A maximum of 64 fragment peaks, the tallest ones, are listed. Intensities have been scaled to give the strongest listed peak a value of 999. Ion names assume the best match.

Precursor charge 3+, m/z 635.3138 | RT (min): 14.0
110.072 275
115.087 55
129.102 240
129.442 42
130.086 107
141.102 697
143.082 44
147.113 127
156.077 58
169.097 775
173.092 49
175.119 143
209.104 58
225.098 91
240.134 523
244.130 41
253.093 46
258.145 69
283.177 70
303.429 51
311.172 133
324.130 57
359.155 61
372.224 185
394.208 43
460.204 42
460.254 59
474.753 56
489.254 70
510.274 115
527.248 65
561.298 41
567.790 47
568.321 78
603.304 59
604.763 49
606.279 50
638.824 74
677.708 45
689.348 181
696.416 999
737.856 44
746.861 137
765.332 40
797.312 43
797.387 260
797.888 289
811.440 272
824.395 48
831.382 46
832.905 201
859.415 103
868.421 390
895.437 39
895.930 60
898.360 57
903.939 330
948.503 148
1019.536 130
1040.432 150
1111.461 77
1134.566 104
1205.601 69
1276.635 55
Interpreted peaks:
ion	m/z
y1	147.113
y4	372.224
y7	696.416
y8	811.440
y9	948.503
y9++	474.753
y10	1019.536
y10++	510.274
y11	1134.566
y11++	567.790
y12	1205.601
y12++	603.304
y13	1276.635
y13++	638.824
y14++	689.348
y15++	746.861
y16++	797.387
y17++	832.905
y18++	868.421
y19++	903.939
b2	169.097
b3	240.134
b4	311.172
b6	527.248
b13++	604.763
y1-H2O	129.102
y1-NH3	130.086
y3-NH3	258.145
y15-H2O++	737.856
y17-NH3++	824.395
y18-H2O++	859.415
y19-NH3++	895.437
b5-H2O	394.208
a2	141.102
a4	283.177
int AA-CO	115.087
int AA	143.082
int AT	173.092
int AH	209.104
int HD-CO	225.098
int AAT	244.130
int HD	253.093
int DAH	324.130
int AATD	359.155
imm H	110.072
y16++ iso1	797.888
Sequence: PAAATDTAADAHDPARPGAK
Conf.: 99%
Chemical formula: C79H126N26O29; Share of listed intensity explained: 87%; Bond coverage: 15 of 19; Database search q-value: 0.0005; Order not fixed by the main ion series: P14-R16, P17-A19

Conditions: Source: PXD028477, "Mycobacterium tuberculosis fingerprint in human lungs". Species listed for the study: Homo sapiens and Mycobacterium tuberculosis H37Rv. Sample conditions: material: exhaled breath condensate; extract: total protein, trypsin digest. The peptides come from proteins digested with trypsin. Data acquired on Q Exactive HF-X.